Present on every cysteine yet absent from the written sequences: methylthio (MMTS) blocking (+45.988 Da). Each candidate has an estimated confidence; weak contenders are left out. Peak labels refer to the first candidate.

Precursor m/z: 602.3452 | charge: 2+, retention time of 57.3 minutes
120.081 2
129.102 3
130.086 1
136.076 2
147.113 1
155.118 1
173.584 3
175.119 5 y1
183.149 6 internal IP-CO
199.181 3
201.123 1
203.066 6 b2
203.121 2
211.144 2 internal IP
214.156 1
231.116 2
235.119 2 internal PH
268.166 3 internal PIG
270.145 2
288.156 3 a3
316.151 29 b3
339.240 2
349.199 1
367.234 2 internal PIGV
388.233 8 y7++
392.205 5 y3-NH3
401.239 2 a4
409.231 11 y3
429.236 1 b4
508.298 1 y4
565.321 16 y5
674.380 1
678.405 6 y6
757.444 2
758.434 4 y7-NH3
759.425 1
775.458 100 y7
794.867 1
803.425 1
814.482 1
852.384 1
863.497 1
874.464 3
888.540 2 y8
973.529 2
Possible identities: {"SDLIPIGVPHR": 0.99}
Modifications: none; Molecular formula: C54H90N16O15; Share of listed intensity explained: 83%; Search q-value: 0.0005; Protein: Cytochrome P450 2B10 (Cyp2b10, P12791); Position in protein: 360-370; Specificity: one end was not made by the enzyme; Stretches of unproven order: S1-D2, P9-H10

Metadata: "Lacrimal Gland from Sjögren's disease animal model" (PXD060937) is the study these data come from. The analysed material came from Mus musculus. Sample conditions: material: lacrimal gland; strain: BALB/c; health: healthy control; time: 38 weeks of age; extract: urea lysate, S-Trap tryptic digest. The digest was prepared with trypsin. Instrument = Orbitrap Fusion ETD; fragmentation = HCD.